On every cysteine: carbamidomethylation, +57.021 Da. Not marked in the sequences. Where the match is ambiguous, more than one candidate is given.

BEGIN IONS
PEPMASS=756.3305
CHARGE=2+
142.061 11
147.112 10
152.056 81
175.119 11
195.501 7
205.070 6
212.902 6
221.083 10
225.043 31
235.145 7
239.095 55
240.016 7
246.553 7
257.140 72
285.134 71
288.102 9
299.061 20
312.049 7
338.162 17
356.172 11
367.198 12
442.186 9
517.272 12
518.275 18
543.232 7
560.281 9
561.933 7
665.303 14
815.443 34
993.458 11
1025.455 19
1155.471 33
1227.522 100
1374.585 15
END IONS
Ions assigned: y1+ at 175.12 | y8+ at 1025.46 | y10+ at 1227.52 | y11+ at 1374.59 | b2+ at 285.13 | b3+ at 356.17 | b3-H2O+ at 338.16 | a2+ at 257.14
Top hit: HFAMSTNPCYQR, 90%
Mods: only the fixed ones | Formula: C64H94N20O19S2 | Calculated mass: 1510.6446 Da | Explained intensity: 42% | Bond coverage: 5 of 11 | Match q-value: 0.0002 | Protein: Vitellogenin-2 (vit-2, P05690) | Location: 619-630 | Species: Caenorhabditis elegans | Observed mass: 1510.646 Da | Order taken from the database: S5-Q11

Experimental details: The origin of the sample is Caenorhabditis elegans. The sample: material: whole worm lysate, RNA bait pulldown; time: gravid adult; medium: NGM plates with E. coli HB101. Cleavage enzyme: trypsin. Source instrument: Q Exactive. The software merged each recognised isotope cluster into one peak at charge 1.